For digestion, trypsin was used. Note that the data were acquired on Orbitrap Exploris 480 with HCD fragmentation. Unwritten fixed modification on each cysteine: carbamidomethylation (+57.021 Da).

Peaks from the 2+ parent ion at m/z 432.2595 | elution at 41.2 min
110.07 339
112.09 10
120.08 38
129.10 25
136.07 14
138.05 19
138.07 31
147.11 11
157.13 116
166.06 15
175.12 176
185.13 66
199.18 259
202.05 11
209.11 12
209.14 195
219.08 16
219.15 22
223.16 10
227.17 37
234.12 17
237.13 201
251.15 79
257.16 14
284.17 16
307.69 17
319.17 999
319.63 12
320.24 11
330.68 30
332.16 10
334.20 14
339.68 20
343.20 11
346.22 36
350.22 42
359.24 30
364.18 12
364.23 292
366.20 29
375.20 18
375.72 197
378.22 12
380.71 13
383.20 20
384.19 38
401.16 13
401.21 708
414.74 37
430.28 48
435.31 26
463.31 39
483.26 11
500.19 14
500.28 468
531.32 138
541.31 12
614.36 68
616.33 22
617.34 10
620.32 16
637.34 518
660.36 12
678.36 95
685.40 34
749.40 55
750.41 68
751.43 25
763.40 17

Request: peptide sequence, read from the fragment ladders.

Neutral precursor mass: 862.504 Da, from m/z 432.2595 at charge 2+.

Beginning at water plus a proton (19.018), read the y ions from the C-terminus:
y1 175.12: +156.10 = R
y3 401.21: +226.09 = possibly E + P (order not shown)
y4 500.28: +99.07 = V
y5 637.34: +137.06 = H
MH+ exceeds the last y ion by 226.17, corresponding to tentatively L/I + L/I

Series: b; read from: N-terminus; start: a proton (1.007):
b2 227.17: +226.16 = tentatively L/I + L/I
b3 364.23: +137.06 = H
b4 463.31: +99.08 = V
Between the last b ion and the whole peptide (MH+ - H2O): 382.19 = an unread stretch

Combined: (226.16 Da)HV(226.09 Da)R. These steps give only the mass of each gap.

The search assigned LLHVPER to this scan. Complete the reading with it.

226.16 = LL (calculated 226.168)
226.09 = PE (calculated 226.095)
Whole peptide: calculated 862.502 Da, measured 862.504.

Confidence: 99%
Ion assignments: y5²⁺ (319.17), y3 (401.21), y5 (637.34), y4 (500.28), imm. H (110.07), b3 (364.23), a2 (199.18), internal-HV (237.13), y6²⁺ (375.72), internal-HV-CO (209.14), y1 (175.12), internal-LH (251.15), internal-LHV (350.22), b4 (463.31), y3-NH3 (384.19), b2 (227.17), b3-H2O (346.22), a4 (435.31), y3-H2O (383.20), y5-NH3 (620.32), y4-NH3 (483.26), internal-LH-CO (223.16), imm. R-NH3 (112.09)
Probable co-eluting peptide: LAM[+15.9949]TAAIR [z=2] - b2 (185.13), b3 (332.16), y3 (359.24), y4 (430.28), y5 (531.32), y6 (678.36), y7 (749.40)